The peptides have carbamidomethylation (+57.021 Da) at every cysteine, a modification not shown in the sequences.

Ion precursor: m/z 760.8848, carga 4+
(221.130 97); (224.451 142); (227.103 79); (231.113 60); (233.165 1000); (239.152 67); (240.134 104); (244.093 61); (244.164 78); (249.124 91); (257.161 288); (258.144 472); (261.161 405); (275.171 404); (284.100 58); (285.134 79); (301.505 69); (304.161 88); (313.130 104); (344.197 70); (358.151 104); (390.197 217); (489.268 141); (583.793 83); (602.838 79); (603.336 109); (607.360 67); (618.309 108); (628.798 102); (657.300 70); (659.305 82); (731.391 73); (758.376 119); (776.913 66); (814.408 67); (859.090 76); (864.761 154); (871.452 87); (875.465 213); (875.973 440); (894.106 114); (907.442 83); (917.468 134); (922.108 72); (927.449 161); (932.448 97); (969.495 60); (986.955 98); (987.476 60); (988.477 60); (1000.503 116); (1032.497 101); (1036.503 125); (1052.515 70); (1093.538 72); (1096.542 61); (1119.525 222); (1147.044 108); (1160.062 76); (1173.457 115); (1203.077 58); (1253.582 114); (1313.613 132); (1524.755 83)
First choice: IFTSPEELRAGVGEQLGHSDWLEVDQK
Confidence: 0.90
Runners-up: none in contention
Mods: none
Molecular formula: C134H206N36O45
Error: +5.4 ppm
Backbone bonds with an ion: 12 of 26
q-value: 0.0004
Explained peaks: 233.165 a2; 258.144 y2-NH3; 261.161 b2; 275.171 y2; 257.161 y2-H2O; 1119.525 y9; 390.197 y3; 927.449 y25+++; 864.761 y23+++; 489.268 y4; 917.468 b8; 1313.613 y11; 618.309 y5; 1147.044 b21-NH3++; 628.798 y10++; 1032.497 y8; 221.130 int(FT-CO); 249.124 int(FT); 227.103 int(PE); 731.391 y6; 657.300 y11++; 344.197 b3-H2O; 244.093 int(DQ); 231.113 int(FT-H2O)

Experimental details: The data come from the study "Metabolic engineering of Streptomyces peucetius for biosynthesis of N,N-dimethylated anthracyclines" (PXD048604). Material from Streptomyces peucetius subsp. caesius was analysed. Digested with trypsin. Instrument: Q Exactive HF, HCD.